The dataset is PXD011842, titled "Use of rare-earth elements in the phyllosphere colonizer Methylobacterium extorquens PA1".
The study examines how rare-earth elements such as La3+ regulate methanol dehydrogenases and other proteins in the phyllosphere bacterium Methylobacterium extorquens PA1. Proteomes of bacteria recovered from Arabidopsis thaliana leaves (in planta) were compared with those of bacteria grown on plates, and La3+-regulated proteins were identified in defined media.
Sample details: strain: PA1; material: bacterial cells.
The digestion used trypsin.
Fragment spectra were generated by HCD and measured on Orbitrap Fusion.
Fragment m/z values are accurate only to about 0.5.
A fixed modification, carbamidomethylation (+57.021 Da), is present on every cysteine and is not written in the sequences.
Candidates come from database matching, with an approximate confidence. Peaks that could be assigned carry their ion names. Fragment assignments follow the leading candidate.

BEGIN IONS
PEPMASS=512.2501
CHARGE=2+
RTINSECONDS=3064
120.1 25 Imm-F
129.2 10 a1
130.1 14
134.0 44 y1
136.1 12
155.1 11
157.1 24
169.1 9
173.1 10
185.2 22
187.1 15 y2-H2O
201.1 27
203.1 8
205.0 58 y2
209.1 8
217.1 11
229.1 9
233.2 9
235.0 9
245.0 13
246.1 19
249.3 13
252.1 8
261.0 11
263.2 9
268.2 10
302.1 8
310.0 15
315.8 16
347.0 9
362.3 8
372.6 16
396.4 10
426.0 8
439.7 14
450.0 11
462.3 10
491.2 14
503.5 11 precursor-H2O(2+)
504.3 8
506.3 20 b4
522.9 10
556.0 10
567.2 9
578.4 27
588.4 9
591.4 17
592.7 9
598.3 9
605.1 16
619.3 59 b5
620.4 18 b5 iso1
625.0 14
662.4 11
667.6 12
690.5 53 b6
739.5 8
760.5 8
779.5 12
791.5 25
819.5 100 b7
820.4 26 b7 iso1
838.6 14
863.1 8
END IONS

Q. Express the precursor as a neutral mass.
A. 1022.486 Da, obtained as 2 × (m/z − 1.00728).

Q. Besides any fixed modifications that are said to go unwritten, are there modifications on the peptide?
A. None to report.

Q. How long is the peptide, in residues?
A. It has 9 residues.

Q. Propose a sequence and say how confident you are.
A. RFAMLAEAD [very strong]

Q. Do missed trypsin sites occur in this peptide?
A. n = 1; after R1.